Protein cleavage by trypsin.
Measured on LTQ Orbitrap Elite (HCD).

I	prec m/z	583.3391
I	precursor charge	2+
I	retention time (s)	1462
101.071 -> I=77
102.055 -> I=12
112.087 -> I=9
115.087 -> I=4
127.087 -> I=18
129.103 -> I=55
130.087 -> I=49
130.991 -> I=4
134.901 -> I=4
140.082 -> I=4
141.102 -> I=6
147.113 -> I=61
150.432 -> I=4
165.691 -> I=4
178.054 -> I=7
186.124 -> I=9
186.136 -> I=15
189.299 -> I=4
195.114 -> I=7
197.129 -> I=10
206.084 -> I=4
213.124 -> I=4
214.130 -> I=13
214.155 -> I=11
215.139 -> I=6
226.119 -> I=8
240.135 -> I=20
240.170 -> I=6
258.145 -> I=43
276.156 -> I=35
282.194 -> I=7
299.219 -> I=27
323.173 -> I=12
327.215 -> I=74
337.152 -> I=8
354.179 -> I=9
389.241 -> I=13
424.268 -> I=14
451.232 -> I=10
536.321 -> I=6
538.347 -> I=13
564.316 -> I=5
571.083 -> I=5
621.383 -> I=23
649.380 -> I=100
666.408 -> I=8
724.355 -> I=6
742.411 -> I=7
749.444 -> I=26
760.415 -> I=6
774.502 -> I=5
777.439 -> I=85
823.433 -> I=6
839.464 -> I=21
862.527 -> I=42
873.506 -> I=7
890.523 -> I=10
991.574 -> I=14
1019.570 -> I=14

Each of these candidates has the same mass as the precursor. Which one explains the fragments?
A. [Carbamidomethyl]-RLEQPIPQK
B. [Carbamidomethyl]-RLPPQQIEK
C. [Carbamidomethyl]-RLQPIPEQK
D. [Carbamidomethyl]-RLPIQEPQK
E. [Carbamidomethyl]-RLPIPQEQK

Answer: B
Matched b and y ions stand at 5 for A, 12 for B, 5 for C, 7 for D and 7 for E.

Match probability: 85%
Explained peaks:
ion	m/z
y1	147.113
y2	276.156
y3	389.241
y6	742.411
y7	839.464
b1	214.130
b2	327.215
b3	424.268
b5	649.380
b6	777.439
b7	890.523
b8	1019.570
y1-H2O	129.103
y1-NH3	130.087
y2-H2O	258.145
b6-NH3	760.415
a1	186.136
a2	299.219
a5	621.383
a6	749.444
a7	862.527
a8	991.574
internal-PP	195.114
internal-PQ	226.119
internal-PPQ	323.173
internal-PQQ	354.179
internal-PPQQ	451.232
internal-PPQQI	564.316
Imm-Q	101.071
Imm-E	102.055
Imm-R-NH3	112.087